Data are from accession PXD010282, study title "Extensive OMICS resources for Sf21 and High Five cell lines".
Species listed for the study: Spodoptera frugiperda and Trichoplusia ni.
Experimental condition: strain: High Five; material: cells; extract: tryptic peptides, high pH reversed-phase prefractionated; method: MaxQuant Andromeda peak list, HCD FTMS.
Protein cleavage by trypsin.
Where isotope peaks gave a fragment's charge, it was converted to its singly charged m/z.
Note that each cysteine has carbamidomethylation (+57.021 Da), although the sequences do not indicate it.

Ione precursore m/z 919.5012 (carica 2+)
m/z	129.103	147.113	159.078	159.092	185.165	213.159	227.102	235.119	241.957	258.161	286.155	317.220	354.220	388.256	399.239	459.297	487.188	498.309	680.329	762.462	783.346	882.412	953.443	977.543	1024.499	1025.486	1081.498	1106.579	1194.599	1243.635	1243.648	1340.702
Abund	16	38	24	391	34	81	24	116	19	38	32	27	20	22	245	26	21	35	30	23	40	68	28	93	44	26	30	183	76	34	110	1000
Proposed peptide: LVWVPHESQGFVAAGIK 0.99
Molecular formula: C87H132N22O22 | Precursor error: -0.4 ppm | Intensity explained: 84% | Precursor neutral mass: 1836.988 Da
Peak annotations: 147.11 is y1+; 317.22 is y3+; 388.26 is y4+; 459.30 is y5+; 762.46 is y8+; 977.54 is y10+; 1106.58 is y11+; 1243.65 is y12+; 1340.70 is y13+; 213.16 is b2+; 399.24 is b3+; 498.31 is b4+; 129.10 is y1-H2O+; 185.17 is a2+; 235.12 is internal PH; 258.16 is internal VW-CO; 286.16 is internal VW; 159.09 is imm(W)